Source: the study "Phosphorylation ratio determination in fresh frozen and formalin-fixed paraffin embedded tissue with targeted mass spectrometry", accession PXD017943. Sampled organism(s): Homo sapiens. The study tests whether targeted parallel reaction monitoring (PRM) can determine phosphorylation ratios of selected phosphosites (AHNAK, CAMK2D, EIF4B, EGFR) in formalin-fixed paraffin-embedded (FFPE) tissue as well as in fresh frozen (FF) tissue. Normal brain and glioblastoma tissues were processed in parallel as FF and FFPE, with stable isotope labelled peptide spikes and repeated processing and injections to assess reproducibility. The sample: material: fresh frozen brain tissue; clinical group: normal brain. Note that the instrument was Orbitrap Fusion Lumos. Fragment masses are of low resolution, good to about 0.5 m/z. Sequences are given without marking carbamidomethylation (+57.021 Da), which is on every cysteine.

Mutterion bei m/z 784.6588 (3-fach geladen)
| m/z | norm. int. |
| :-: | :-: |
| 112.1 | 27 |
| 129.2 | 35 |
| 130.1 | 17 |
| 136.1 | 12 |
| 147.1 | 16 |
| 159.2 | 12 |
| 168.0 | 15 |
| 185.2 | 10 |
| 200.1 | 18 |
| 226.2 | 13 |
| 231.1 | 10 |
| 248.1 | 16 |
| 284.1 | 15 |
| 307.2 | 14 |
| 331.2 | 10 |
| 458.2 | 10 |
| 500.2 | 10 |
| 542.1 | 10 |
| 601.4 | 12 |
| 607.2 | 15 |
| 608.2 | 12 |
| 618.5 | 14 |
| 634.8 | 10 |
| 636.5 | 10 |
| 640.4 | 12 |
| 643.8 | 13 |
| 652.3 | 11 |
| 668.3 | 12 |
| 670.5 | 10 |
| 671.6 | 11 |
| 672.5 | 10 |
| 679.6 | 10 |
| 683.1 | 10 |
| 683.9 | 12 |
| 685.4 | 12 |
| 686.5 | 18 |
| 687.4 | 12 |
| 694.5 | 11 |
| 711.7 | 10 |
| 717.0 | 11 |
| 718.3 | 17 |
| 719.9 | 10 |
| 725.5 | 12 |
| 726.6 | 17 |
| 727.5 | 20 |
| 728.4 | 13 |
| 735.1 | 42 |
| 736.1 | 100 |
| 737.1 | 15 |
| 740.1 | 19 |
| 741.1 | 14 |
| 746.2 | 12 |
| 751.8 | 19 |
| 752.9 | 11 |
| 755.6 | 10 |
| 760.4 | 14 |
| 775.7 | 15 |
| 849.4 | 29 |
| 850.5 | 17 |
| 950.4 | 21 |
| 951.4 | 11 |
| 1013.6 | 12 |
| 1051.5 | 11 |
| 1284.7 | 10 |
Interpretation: unassigned
Observed mass: 2350.955 Da